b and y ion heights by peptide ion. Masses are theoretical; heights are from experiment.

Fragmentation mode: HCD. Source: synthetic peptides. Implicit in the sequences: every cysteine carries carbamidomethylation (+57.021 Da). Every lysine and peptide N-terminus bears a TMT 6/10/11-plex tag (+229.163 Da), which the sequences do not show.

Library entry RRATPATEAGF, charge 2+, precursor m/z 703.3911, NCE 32
166.086	10	y1
223.108	8	y2
386.271	9	b1
441.777	8	b6^2+
492.301	12	b7^2+
542.372	10	b2
556.822	100	b8^2+
592.341	33	b9^2+
620.852	35	b10^2+
692.325	24	y7
793.373	9	y8
1020.511	10	y10

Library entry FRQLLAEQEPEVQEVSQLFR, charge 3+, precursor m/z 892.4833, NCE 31
175.119	8	y1
322.187	5	y2
331.203	2	b3^2+
387.745	2	b4^2+
435.271	3	y3
444.287	4	b5^2+
479.805	5	b6^2+
533.340	1	b2
544.327	21	b7^2+
563.330	4	y4
608.356	28	b8^2+
650.362	17	y5
666.351	29	y11^2+
672.877	100	b9^2+
721.404	9	b10^2+
730.873	1	y12^2+
749.430	17	y6
774.482	2	b4
785.925	33	b11^2+
835.459	16	b12^2+
878.473	23	y7
899.488	11	b13^2+
958.604	4	b6
964.010	14	b14^2+
1006.532	32	y8
1013.544	7	b15^2+
1057.060	2	b16^2+
1087.646	10	b7
1105.600	20	y9
1150.106	1	y19^2+
1177.631	2	b18^2+
1215.705	8	b8
1234.643	9	y10
1251.166	4	b19^2+
1331.695	61	y11
1344.747	26	b9
1460.738	6	y12
1570.843	2	b11
1588.797	2	y13
1669.911	1	b12

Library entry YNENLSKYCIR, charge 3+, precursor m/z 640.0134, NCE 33
393.234	53	b1
484.781	24	y5^2+
507.276	25	b2
528.297	14	y6^2+
584.839	23	y7^2+
636.319	64	b3
641.861	73	y8^2+
706.382	27	y9^2+
750.362	91	b4
763.403	100	y10^2+
863.446	35	b5
872.461	68	b10^2+
950.478	34	b6
1055.587	20	y6
1168.671	9	y7

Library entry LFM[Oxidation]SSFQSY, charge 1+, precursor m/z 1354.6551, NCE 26
343.254	25	b1
490.323	40	b2
637.358	33	b3
724.390	25	b4
811.422	37	b5
958.491	61	b6
1012.408	13	y8
1086.549	100	b7
1173.581	71	b8

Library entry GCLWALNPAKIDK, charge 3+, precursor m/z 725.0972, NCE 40
287.192	17	b1
376.276	100	y1
447.222	57	b2
481.326	7	y4^2+
491.303	30	y2
516.845	5	y5^2+
560.306	74	b3
565.371	53	y6^2+
604.387	34	y3
622.392	15	y7^2+
678.934	7	y8^2+
714.453	10	y9^2+
746.386	78	b4
785.452	15	b10^2+
807.493	8	y10^2+
817.423	97	b5
841.994	5	b11^2+
864.035	2	y11^2+
899.508	13	b12^2+
930.507	43	b6
961.645	15	y4
1032.682	8	y5
1044.550	50	b7
1129.734	38	y6
1141.603	1	b8
1212.640	5	b9
1243.777	11	y7
1356.861	5	y8
1427.899	5	y9
1569.898	2	b10
1613.978	1	y10

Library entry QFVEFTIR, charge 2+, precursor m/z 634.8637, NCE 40
175.119	99	y1
288.203	14	y2
358.229	63	b1
389.251	7	y3
505.297	58	b2
536.319	39	y4
604.366	46	b3
665.362	10	y5
733.408	100	b4
764.430	13	y6
880.477	34	b5
911.499	28	y7
981.524	14	b6

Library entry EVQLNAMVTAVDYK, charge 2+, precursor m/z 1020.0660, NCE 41
359.213	100	b1
376.276	66	y1
458.281	64	b2
539.339	94	y2
586.340	89	b3
654.366	22	y3
699.424	30	b4
753.434	9	y4
813.467	47	b5
824.472	10	y5
884.504	36	b6
925.519	19	y6
1015.544	18	b7
1024.588	5	y7
1114.613	6	b8
1155.628	6	y8

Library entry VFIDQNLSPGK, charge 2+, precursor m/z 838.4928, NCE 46
329.239	100	b1
376.276	23	y1
433.297	11	y2
476.307	56	b2
530.350	45	y3
589.391	12	b3
617.382	14	y4
704.418	33	b4
730.466	2	y5
832.477	7	b5
946.520	6	b6

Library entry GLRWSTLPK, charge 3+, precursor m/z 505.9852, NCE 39
237.168	30	y2^2+
278.692	27	b3^2+
287.192	3	b1
371.732	2	b4^2+
376.276	25	y1
400.276	6	b2
415.248	4	b5^2+
465.772	12	b6^2+
473.328	100	y2
522.314	10	b7^2+
556.377	2	b3
570.840	2	b8^2+
586.413	6	y3
687.460	3	y4
774.492	3	y5
930.536	3	b6
960.572	2	y6
1043.620	3	b7

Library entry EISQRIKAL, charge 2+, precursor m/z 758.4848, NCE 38
359.213	100	b1
422.248	13	b5^2+
472.297	37	b2
478.790	2	b6^2+
479.324	5	y6^2+
522.840	14	y7^2+
559.329	17	b3
560.397	37	y3
579.382	84	y8^2+
657.419	62	b7^2+
673.481	33	y4
687.387	14	b4
692.937	48	b8^2+
829.582	7	y5
843.489	19	b5
956.573	7	b6
957.641	8	y6
1044.673	31	y7
1157.757	37	y8

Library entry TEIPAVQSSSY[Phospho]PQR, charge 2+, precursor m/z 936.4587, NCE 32
175.119	15	y1
331.218	15	b1
400.230	18	y3
460.260	89	b2
573.345	100	b3
643.260	3	y4
650.290	3	y11^2+
670.397	4	b4
706.832	1	y12^2+
730.292	5	y5
741.434	12	b5
817.324	7	y6
840.503	14	b6
904.356	16	y7
968.561	8	b7
1032.415	1	y8
1055.593	4	b8
1131.483	6	y9
1142.625	3	b9
1229.657	3	b10
1299.573	66	y11
1412.657	9	y12
1472.687	4	b11
1541.700	3	y13
1697.798	4	b13

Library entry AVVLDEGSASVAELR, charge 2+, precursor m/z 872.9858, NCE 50
175.119	65	y1
288.203	36	y2
301.207	100	b1
400.276	55	b2
488.283	5	y4
499.344	28	b3
612.428	15	b4
674.383	5	y6
727.455	25	b5
745.420	4	y7
856.498	8	b6
889.474	13	y9
913.519	4	b7
1000.551	5	b8
1018.516	17	y10
1133.543	4	y11
1158.620	3	b10